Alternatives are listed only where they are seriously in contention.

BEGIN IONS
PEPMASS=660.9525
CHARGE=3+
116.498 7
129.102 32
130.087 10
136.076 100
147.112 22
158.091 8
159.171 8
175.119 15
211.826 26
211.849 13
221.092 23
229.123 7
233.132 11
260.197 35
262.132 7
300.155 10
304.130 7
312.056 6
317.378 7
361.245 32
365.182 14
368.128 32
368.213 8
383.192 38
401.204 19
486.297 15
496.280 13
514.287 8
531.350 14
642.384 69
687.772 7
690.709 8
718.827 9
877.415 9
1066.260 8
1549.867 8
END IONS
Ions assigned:
* 147.112 = y1 +K
* 221.092 = b2 +YG
* 368.128 = b3 +M[+15.9949]
* 129.102 = y1-H2O
* 130.087 = y1-NH3
* 304.130 = b3-CH4SO
* 136.076 = immonium Y
Suggested sequence: YGM[+15.9949]IYVDRDNEGNGSM[+15.9949]K (60%); alternatively something else (40%)
Observed mass: 1979.836 Da

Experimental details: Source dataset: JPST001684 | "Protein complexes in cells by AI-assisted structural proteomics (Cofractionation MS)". Sample: Bacillus subtilis subsp. subtilis str. 168. The digestion used trypsin. Recorded on Q Exactive.